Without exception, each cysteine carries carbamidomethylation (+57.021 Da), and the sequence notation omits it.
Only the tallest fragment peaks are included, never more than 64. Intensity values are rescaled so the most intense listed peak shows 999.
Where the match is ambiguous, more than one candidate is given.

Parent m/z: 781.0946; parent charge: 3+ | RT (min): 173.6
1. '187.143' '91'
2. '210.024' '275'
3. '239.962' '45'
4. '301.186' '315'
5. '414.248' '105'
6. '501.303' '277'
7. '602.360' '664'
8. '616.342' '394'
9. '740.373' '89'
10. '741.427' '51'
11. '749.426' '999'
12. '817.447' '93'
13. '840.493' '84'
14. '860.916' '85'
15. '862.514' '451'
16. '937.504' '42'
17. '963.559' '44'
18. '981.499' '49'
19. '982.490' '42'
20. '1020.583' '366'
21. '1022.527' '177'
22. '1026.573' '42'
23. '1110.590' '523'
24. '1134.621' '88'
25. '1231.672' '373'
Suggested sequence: KWVKPEDLNPNGTLFGGSLLR, fairly high, 90%
Precursor mass error: +1.3 ppm | Bond coverage: 8 of 20 | Measured neutral mass: 2340.262 Da
Peak assignments: 414.248 b3, 602.360 y6, 616.342 y12++, 740.373 b13++, 749.426 y7, 862.514 y8, 963.559 y9, 1020.583 y10, 1110.590 b9, 1134.621 y11, 1231.672 y12

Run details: The biological material was derived from Pseudomonas putida KT2440. The sample: strain: PaW85 (KT2440 isogenic); material: whole cells; genotype: rluA deletion; medium: M9 glucose + casamino acids; time: mid-log phase. Peptides were produced with trypsin as the protease. Which instrument? LTQ Orbitrap XL.